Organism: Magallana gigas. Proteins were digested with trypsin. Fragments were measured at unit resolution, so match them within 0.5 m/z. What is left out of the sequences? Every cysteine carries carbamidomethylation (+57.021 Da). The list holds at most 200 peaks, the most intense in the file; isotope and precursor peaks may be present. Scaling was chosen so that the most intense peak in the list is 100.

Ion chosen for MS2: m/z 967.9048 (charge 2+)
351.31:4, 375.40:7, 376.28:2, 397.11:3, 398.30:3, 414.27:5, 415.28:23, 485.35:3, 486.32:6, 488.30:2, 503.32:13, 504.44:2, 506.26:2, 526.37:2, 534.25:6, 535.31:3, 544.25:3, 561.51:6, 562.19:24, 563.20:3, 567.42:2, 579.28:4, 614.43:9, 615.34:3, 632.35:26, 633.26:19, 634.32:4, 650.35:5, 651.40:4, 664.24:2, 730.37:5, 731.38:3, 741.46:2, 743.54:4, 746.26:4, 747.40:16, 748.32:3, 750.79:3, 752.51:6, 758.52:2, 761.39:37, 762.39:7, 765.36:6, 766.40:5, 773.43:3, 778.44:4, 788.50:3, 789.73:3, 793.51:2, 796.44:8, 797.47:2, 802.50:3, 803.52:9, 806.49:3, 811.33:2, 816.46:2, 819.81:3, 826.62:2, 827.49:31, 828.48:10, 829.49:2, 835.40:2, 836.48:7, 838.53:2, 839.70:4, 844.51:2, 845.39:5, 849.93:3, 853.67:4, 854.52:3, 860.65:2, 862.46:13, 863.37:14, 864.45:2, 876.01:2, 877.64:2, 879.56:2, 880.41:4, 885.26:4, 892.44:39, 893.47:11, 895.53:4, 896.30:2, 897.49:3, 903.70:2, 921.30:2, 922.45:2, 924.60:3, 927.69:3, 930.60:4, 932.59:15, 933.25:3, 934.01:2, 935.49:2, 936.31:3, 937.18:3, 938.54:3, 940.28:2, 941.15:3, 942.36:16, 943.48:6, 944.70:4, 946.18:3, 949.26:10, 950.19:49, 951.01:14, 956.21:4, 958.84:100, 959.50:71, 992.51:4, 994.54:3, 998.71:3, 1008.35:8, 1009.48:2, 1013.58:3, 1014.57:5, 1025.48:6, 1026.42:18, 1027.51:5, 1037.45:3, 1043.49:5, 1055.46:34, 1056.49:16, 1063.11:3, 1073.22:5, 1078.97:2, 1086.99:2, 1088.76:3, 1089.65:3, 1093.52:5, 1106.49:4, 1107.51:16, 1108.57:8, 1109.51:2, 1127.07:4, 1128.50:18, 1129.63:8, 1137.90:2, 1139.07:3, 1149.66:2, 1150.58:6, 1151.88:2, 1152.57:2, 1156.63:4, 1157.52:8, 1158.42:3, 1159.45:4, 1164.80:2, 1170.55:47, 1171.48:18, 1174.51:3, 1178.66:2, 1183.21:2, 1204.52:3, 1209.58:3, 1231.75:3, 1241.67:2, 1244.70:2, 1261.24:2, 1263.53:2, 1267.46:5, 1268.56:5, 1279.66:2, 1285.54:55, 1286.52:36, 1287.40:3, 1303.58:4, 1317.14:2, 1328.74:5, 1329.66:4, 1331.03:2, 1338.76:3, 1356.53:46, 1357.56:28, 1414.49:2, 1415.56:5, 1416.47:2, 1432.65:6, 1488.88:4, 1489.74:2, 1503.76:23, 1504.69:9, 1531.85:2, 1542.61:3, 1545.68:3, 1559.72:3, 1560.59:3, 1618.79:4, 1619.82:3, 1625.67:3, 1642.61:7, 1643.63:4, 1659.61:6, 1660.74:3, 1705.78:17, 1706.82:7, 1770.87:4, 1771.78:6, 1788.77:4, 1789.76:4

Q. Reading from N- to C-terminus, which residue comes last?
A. K, lysine.

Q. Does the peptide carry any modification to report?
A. Yes. Mods: oxidation on M10.

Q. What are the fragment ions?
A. 503.32 y4, 504.44 y4 M+1, 614.43 y5-18, 632.35 y5, 761.39 y6, 762.39 y6 M+1, 958.84 parent-18(2+), 1174.51 b10, 1285.54 b11-18, 1286.52 b11-18 M+1, 1303.58 b11, 1414.49 b12-18, 1432.65 b12, 1542.61 b13-18, 1560.59 b13, 1642.61 b14-17, 1643.63 b14-17 M+1, 1659.61 b14, 1660.74 b14 M+1, 1705.78 y14, 1706.82 y14 M+1

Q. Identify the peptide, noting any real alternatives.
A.
- QTADFADDYM[Oxidation]EEQVEK (confidence 98%)

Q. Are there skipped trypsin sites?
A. Missed cleavages: none.

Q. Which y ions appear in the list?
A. y4, y5, y6 and y14.

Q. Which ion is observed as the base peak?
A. That's parent-18(2+) at m/z 958.84, in other words the whole peptide after loss of water.

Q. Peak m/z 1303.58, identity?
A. That's b11 at m/z 1303.58, in other words the first 11 residues (QTADFADDYME), charge 1+.